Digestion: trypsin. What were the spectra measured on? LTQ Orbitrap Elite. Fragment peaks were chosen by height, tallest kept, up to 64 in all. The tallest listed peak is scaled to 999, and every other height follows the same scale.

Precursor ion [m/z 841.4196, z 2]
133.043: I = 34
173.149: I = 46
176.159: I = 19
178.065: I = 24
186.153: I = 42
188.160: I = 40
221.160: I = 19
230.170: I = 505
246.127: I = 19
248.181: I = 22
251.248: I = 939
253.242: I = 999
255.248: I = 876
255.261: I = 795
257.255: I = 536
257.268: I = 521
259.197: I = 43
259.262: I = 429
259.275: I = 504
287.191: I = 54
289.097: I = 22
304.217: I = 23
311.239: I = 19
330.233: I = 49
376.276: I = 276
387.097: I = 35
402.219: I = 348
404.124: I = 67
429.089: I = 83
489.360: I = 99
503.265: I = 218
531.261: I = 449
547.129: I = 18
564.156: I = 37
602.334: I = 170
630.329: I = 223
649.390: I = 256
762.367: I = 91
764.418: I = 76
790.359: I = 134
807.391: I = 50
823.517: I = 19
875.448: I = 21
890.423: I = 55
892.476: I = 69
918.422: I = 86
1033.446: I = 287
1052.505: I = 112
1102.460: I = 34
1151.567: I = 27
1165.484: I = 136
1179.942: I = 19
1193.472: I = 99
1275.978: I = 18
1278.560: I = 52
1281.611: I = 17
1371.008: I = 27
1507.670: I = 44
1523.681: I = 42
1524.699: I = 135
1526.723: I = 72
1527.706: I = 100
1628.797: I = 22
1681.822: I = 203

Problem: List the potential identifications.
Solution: {"[TMT6plex]-GDEVC[Carbamidomethyl]QDC[Carbamidomethyl]IK[TMT6plex]": "very high"}

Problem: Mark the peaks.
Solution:
133.043 → immonium C(cam)
230.170 → intact tag
259.197 → a1
287.191 → b1
376.276 → y1
402.219 → b2
404.124 → int. C[Carbamidomethyl]QD
489.360 → y2
503.265 → a3
531.261 → b3
564.156 → int. C[Carbamidomethyl]QDC[Carbamidomethyl]
602.334 → a4
630.329 → b4
649.390 → y3
762.367 → a5
764.418 → y4
790.359 → b5
875.448 → y5-NH3
890.423 → a6
892.476 → y5
918.422 → b6
1033.446 → b7
1052.505 → y6
1151.567 → y7
1165.484 → a8
1193.472 → b8
1681.822 → parent

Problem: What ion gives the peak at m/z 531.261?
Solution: Peak at m/z 531.261, assigned b3: the first 3 residues (GDE), charge 1+.